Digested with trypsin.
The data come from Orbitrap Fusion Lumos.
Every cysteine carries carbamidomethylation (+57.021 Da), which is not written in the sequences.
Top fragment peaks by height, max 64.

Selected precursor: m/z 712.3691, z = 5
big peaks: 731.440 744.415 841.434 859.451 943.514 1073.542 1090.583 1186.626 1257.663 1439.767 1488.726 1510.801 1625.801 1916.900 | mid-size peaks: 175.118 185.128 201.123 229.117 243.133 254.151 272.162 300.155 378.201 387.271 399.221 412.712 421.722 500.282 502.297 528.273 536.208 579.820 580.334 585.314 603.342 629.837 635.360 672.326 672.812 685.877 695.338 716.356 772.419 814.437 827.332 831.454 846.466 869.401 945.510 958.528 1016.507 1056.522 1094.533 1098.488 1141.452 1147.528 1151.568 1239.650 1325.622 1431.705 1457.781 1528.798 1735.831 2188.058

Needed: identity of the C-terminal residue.
Arginine, i.e. R.

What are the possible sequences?
GPLRPNHSVDLALSAIYQHGPEDFPDKTDVIR
Certainty: 99%

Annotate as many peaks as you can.
175.118: y(1), 387.271: y(3), 502.297: y(4), 603.342: y(5), 731.440: y(6), 846.466: y(7), 943.514: y(8), 1090.583: y(9), 1431.705: y(12), 716.356: y(12)²⁺, 1488.726: y(13), 1625.801: y(14), 1916.900: y(16), 2188.058: y(19), 1094.533: y(19)²⁺, 635.360: b(6), 772.419: b(7), 859.451: b(8), 958.528: b(9), 1073.542: b(10), 1186.626: b(11), 1257.663: b(12), 685.877: b(13)²⁺, 1457.781: b(14), 1735.831: y(15)-H2O, 378.201: b(7)-NH3²⁺, 841.434: b(8)-H2O, 1056.522: b(10)-NH3, 528.273: b(10)-H2O²⁺, 1239.650: b(12)-H2O, 1439.767: b(14)-H2O, 1510.801: b(15)-H2O, 831.454: a(8), 185.128: int(LA), 201.123: int(LS), 229.117: int(DL), 300.155: int(DLA), 399.221: int(VDLA)

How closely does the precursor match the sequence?
The theoretical m/z is 712.3685, which gives an error of +0.8 ppm.